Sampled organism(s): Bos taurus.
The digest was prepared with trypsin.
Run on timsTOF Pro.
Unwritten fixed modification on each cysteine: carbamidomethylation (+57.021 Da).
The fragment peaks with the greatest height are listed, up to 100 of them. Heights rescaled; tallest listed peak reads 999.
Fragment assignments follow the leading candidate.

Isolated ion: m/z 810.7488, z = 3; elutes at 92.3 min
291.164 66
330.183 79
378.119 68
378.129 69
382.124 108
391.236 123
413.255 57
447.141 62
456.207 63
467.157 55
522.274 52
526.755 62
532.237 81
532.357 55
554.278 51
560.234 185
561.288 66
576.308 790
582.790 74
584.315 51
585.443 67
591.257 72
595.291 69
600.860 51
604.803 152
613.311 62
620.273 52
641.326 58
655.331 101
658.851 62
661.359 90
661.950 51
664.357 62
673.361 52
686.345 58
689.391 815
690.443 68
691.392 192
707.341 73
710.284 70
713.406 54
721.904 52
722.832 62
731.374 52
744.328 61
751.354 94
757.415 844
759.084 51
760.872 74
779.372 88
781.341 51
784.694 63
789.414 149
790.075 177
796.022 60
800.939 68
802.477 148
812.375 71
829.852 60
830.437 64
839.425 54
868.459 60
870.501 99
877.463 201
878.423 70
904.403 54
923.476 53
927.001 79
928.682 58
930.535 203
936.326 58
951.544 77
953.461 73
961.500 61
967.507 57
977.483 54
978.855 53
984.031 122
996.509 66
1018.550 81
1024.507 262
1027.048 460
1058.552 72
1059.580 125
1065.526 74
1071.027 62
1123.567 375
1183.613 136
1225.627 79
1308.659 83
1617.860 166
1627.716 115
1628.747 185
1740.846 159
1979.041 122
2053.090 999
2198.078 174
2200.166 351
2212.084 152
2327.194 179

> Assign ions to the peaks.
y3 +SGK 291.164
y5 +WV 576.308
y6 +L 689.391
y7 +L 802.477
y8 +Q 930.535
y9 +E 1059.580
y15^2 877.463
y16^2 +V 927.001
y18 +SL 2053.090
y18^2 1027.048
y19 +F 2200.166
b3 +DDF 378.129
b8^2 456.207
b9 +L 1024.507
b10 +V 1123.567
b14 1628.747
y10-NH3^2 595.291
y15-H2O^2 868.459
y18-NH3^2 1018.550
b4-H2O 447.141
b5-H2O 560.234
a9 996.509
prec-CH4SO^3 789.414

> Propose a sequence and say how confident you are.
DDFSLVHPLVTM[+15.9949]EQLLWVSGK
P(correct): 99%
Other contenders: none in contention

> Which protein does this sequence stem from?
Sialidase-1 (NEU1, A6BMK7), residues 49 to 69.

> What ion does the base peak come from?
The peak at m/z 2053.090 is assigned to y18, which represents the last 18 residues (SLVHPLVTMEQLLWVSGK), charge 1+.